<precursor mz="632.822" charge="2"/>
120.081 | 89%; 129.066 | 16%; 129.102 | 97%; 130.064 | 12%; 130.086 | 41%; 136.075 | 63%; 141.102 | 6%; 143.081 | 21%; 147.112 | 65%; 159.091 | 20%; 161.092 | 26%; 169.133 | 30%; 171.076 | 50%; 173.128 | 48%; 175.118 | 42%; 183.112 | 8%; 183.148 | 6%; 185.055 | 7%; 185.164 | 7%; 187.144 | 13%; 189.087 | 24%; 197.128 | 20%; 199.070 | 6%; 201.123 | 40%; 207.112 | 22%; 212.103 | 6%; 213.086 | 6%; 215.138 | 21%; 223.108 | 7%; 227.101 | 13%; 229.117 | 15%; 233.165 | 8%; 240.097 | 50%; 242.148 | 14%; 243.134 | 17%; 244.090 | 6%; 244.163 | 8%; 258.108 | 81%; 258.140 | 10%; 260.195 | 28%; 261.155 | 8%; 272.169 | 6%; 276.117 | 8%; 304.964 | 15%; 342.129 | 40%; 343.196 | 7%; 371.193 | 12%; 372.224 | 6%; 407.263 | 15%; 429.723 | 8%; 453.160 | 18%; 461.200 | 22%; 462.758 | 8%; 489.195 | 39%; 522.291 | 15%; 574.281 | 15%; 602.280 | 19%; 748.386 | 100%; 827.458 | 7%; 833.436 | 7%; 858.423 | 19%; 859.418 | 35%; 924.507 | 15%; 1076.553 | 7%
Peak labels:
| m/z | ion |
|---|---|
| 120.081 | Imm-F |
| 129.102 | y1-18 |
| 130.086 | y1-17 |
| 147.112 | y1 |
| 161.092 | a2 |
| 171.076 | b2-18 |
| 173.128 | int. SL-28 |
| 183.112 | int. SL-18 |
| 189.087 | b2 |
| 201.123 | int. SL |
| 227.101 | int. PE |
| 242.148 | int. LQ |
| 258.108 | b3-18 |
| 260.195 | y2 |
| 276.117 | b3 |
| 342.129 | int. PED |
| 371.193 | b4-18 |
| 407.263 | y3 |
| 429.723 | y7-18^2+ |
| 489.195 | int. PEDF |
| 522.291 | y4 |
| 602.280 | int. PEDFI |
| 748.386 | y6 |
| 858.423 | y7-18 |
| 859.418 | y7-17 |
| 1076.553 | y9 |
Likeliest peptide: STSLQPEDFIK
Chance of being right: 99%
Modified residues: none
Monoisotopic mass: 1263.6347 Da
Explained intensity: 62%
Cleavages seen: 7 of 10
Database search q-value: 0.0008
Protein match: Breast cancer type 1 susceptibility protein homolog (Brca1, P48754)
Residues: 502-512
Taxon: Mus musculus
Measured neutral mass: 1263.629 Da

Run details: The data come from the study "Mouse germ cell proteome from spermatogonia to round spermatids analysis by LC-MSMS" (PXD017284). Sample from Mus musculus. Recorded for this sample: material: male germ cells; fraction: fraction 2. Cleavage enzyme: trypsin. Acquisition details: instrument Q Exactive HF, fragmentation HCD.